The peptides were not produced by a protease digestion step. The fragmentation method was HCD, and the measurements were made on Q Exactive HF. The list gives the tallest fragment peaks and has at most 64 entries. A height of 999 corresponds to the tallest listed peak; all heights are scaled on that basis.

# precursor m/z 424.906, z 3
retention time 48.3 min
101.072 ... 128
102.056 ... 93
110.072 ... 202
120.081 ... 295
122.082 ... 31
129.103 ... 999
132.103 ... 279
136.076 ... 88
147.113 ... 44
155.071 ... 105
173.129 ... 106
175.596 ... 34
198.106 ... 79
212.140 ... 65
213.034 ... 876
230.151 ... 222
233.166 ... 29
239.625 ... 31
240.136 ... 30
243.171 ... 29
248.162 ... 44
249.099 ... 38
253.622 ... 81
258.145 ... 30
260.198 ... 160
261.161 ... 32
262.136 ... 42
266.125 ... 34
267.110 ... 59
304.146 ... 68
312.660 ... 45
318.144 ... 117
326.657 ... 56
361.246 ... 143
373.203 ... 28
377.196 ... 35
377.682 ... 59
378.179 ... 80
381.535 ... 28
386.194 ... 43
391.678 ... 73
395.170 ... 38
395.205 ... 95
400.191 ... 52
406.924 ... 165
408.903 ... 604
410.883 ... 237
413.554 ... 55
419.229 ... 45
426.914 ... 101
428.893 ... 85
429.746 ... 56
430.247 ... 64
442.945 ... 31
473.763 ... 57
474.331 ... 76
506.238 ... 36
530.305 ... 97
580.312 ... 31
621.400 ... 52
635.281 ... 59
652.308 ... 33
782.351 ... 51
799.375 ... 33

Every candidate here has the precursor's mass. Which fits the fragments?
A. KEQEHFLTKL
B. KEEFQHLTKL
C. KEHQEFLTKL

KEHQEFLTKL, candidate C.

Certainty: 0.99
What each peak is: 101.072 is immonium Q, 102.056 is immonium E, 110.072 is immonium H, 120.081 is immonium F, 132.103 is y1, 198.106 is b3 2+, 230.151 is a2, 240.136 is b2-H2O, 243.171 is y2-NH3, 253.622 is b4-NH3 2+, 258.145 is b2, 260.198 is y2, 262.136 is b4 2+, 318.144 is b5-NH3 2+, 326.657 is b5 2+, 361.246 is y3, 377.196 is b3-H2O, 378.179 is b3-NH3, 391.678 is b6-NH3 2+, 395.170 is EHQ internal, 395.205 is b3, 400.191 is b6 2+, 419.229 is prec-NH3 3+, 474.331 is y4, 506.238 is b4-NH3, 621.400 is y5, 635.281 is b5-NH3, 652.308 is b5, 782.351 is b6-NH3, 799.375 is b6